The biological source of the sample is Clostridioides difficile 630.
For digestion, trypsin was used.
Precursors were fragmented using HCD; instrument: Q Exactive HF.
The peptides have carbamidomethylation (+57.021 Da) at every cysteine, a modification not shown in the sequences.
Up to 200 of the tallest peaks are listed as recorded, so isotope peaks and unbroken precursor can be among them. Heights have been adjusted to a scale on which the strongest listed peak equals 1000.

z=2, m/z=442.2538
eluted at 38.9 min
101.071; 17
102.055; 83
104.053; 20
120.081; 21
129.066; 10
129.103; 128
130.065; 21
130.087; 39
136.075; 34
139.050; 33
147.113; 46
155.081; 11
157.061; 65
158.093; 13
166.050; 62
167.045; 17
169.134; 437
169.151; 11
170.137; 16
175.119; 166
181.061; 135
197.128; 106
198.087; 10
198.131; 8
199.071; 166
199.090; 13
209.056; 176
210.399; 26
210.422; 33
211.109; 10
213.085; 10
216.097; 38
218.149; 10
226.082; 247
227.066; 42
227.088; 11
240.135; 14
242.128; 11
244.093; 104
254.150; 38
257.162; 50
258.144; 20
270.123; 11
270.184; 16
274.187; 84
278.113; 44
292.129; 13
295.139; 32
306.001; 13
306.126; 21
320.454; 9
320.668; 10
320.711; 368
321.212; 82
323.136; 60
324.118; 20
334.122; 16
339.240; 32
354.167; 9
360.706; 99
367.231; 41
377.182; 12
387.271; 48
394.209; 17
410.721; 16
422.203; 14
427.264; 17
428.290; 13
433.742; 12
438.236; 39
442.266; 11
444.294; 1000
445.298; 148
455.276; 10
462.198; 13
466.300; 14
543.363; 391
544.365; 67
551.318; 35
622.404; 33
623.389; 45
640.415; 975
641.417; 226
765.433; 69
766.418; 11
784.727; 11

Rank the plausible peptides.
1. ENPVGLVR - very strong, 99%

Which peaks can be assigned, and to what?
[(444.294, "y4"), (640.415, "y6"), (169.134, "PV-CO internal"), (543.363, "y5"), (320.711, "y6^2+"), (226.082, "b2-H2O"), (641.417, "y6 isotope"), (175.119, "y1"), (445.298, "y4 isotope"), (197.128, "PV internal"), (244.093, "b2"), (274.187, "y2"), (102.055, "a1"), (321.212, "y6^2+ isotope"), (544.365, "y5 isotope"), (323.136, "b3-H2O"), (257.162, "y2-NH3"), (387.271, "y3"), (623.389, "y6-NH3"), (227.066, "b2-NH3"), (367.231, "PVGL internal"), (254.150, "PVG internal"), (216.097, "a2"), (324.118, "b3-NH3"), (427.264, "y4-NH3"), (170.137, "PV-CO internal isotope"), (270.184, "VGL internal"), (466.300, "PVGLV internal"), (422.203, "b4-H2O"), (158.093, "y1-NH3"), (433.742, "parent-NH3^2+"), (227.088, "b2-H2O isotope"), (198.131, "PV internal isotope")]